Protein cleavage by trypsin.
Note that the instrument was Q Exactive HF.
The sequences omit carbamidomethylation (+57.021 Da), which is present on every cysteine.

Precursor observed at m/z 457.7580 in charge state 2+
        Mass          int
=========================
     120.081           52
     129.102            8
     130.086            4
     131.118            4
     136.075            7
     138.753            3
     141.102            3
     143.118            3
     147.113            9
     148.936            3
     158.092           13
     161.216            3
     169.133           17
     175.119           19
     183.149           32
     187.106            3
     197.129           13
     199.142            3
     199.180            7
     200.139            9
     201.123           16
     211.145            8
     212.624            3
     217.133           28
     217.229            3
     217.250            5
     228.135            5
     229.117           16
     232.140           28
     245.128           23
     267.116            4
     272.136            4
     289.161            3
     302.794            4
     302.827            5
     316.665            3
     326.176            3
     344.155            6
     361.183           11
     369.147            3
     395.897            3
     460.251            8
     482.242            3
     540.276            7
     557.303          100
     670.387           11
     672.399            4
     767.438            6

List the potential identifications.
FPIPVEGR (almost certain, 99%)

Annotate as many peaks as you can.
175.12: y1
232.14: y2
361.18: y3
460.25: y4
557.30: y5
670.39: y6
767.44: y7
245.13: b2
158.09: y1-NH3
344.16: y3-NH3
540.28: y5-NH3
217.13: a2
169.13: internal-PV-CO
183.15: internal-PI-CO
197.13: internal-PV
201.12: internal-VE-CO
211.15: internal-PI
229.12: internal-VE
120.08: imm(F)

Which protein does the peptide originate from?
Flagellar motor switch protein FliM (fliM, B4EYM2, Proteus mirabilis), residues 145 to 152.